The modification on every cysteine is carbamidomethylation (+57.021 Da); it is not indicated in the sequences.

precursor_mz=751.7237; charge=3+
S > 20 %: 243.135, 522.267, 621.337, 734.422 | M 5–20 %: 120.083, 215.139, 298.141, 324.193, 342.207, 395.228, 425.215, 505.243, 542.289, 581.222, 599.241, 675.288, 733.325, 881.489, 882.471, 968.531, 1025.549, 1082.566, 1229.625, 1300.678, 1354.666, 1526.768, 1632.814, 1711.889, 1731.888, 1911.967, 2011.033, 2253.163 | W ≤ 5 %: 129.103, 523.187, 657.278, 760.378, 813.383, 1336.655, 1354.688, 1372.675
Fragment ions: 120.083 imm F; 215.139 a2; 243.135 b2; 298.141 int PEA; 324.193 b3-H2O; 342.207 b3; 395.228 b4-H2O; 425.215 y3; 505.243 y4-NH3; 522.267 y4; 542.289 b5; 621.337 y5; 734.422 y6; 760.378 b15^2; 881.489 y7; 968.531 y8; 1025.549 y9; 1082.566 y10; 1229.625 y11; 1300.678 y12; 1354.666 b14-H2O; 1372.675 b14; 1526.768 y14; 1632.814 b16; 1711.889 y16; 1731.888 b17; 1911.967 y18; 2011.033 y19; 2253.163 precursor
Proposed peptide: ELVAEGKPEAFGGSFLVPSYR
Certainty: 0.99
Other candidates: none
Modified residues: none | Molecular formula: C104H157N25O31 | Share of listed intensity explained: 86%

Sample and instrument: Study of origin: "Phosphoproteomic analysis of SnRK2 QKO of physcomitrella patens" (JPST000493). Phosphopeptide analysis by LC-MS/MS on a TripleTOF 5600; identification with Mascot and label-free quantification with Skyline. Recorded for this sample: organism: Physcomitrella patens. The sample was digested using trypsin. Mass spectrometer used: TripleTOF 5600.